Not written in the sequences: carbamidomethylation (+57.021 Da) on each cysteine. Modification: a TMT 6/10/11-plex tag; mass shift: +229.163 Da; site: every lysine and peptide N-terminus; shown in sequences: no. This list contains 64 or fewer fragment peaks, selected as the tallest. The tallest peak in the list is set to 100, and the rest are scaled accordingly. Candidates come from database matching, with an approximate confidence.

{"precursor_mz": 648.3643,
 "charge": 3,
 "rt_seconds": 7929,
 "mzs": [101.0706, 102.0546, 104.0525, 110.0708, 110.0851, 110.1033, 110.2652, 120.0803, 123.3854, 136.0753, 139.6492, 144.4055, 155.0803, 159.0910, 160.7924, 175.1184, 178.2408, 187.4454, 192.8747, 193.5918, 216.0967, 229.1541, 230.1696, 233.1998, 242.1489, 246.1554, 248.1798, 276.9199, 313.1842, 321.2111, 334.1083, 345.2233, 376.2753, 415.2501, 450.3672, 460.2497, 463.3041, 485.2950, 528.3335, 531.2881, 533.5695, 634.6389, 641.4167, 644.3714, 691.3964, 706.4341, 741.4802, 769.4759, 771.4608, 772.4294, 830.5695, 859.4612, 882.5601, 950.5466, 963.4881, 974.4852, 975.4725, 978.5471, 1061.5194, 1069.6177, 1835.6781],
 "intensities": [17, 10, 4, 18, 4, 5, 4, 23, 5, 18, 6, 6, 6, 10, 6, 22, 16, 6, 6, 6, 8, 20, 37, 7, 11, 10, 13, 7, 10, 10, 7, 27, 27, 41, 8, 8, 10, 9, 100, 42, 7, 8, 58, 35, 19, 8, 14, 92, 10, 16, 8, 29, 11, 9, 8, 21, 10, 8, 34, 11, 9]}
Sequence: NALLQLSDSQIADVAR
Assignment confidence: very strong
Calculated mass: 1942.0686 Da
Precursor error: +1.2 ppm
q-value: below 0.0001
From protein: U5 small nuclear ribonucleoprotein 200 kDa helicase (SNRNP200, A0ABI7YFE0)
Residues: 1994-2009
Stretches of unproven order: N1-A2
Identified fragments: 101.0706 (immonium Q), 175.1184 (y1), 216.0967 (internal SQ), 230.1696 (tag ion), 242.1489 (internal LQ), 246.1554 (y2), 313.1842 (internal QIA), 345.2233 (y3), 415.2501 (b2), 460.2497 (y4), 528.3335 (b3), 531.2881 (y5), 641.4167 (b4), 644.3714 (y6), 741.4802 (a5), 769.4759 (b5), 772.4294 (y7), 859.4612 (y8), 882.5601 (b6), 974.4852 (y9), 1061.5194 (y10)

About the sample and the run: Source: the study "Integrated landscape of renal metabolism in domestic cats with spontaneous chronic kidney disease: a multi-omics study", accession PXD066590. This one is from Felis catus. Sample conditions: material: kidney cortex. The protease here was trypsin. MS/MS acquired on Orbitrap Fusion Lumos.